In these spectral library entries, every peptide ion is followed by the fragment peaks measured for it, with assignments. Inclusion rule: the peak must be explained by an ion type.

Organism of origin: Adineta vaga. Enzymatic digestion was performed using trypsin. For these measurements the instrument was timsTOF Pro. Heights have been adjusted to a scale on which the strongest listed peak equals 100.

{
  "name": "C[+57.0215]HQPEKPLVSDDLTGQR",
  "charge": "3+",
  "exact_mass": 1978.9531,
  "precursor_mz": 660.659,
  "mzs": [298.10, 355.20, 426.16, 461.25, 574.33, 652.26, 689.36, 780.35, 804.39, 841.94, 891.42, 990.49, 1061.55, 1089.55, 1176.58, 1200.63, 1291.62, 1328.72, 1406.64, 1519.73, 1554.81, 1664.85, 1819.94, 1979.97],
  "intensities": [3, 1, 5, 2, 2, 2, 3, 2, 3, 2, 7, 7, 2, 5, 1, 7, 2, 2, 2, 1, 13, 7, 2, 100],
  "assignment": ["b2", "internal PEK", "b3", "y4", "y5", "b5", "y6", "b6", "y7", "y15^2+", "y8", "b8", "a9", "b9", "b10", "y11", "b11", "y12", "b12", "b13", "y14", "y15-H2O", "y16", "parent"]
}
Chance of being right: 0.99

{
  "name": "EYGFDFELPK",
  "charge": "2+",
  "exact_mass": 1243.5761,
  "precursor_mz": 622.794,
  "mzs": [263.10, 265.12, 320.12, 357.25, 392.15, 479.19, 486.29, 558.28, 594.22, 633.36, 730.37, 741.29, 748.39, 895.46, 952.48],
  "intensities": [9, 44, 24, 16, 14, 12, 12, 7, 38, 39, 9, 10, 100, 30, 94],
  "assignment": ["internal FD", "a2", "internal GFD", "y3", "internal DFE", "b4-H2O", "y4", "y9^2+", "b5-H2O", "y5", "y6-H2O", "b6-H2O", "y6", "y7", "y8"]
}
Chance of being right: 0.99